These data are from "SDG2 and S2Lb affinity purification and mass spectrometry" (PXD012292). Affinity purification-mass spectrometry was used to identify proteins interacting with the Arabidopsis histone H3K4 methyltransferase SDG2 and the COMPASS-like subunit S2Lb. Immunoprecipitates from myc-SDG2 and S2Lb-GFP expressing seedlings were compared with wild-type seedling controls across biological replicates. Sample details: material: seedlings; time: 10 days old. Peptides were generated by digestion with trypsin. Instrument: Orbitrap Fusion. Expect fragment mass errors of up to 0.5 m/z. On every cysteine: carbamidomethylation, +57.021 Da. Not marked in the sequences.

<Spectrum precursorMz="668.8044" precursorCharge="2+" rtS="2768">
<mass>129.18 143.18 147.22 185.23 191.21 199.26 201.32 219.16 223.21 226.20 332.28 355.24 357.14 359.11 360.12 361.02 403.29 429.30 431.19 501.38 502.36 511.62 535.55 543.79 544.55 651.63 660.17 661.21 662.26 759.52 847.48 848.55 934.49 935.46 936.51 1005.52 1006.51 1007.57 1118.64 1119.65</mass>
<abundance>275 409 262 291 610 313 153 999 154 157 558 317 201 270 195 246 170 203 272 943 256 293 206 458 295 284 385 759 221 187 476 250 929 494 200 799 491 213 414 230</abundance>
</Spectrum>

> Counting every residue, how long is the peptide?
Residues: 11.

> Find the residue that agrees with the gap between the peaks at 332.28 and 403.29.
Difference 71.01, in line with alanine (A) (residue mass 71.04).

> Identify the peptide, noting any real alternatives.
SMLASWCPQEK - 99%

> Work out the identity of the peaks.
129.18 y1-H2O; 147.22 y1; 191.21 a2; 219.16 b2; 332.28 b3; 403.29 b4; 501.38 y4; 502.36 y4 iso1; 660.17 parent-H2O 2+; 661.21 y5; 662.26 y5 iso1; 847.48 y6; 848.55 y6 iso1; 934.49 y7; 935.46 y7 iso1; 1005.52 y8; 1006.51 y8 iso1; 1118.64 y9; 1119.65 y9 iso1

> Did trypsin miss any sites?
Zero.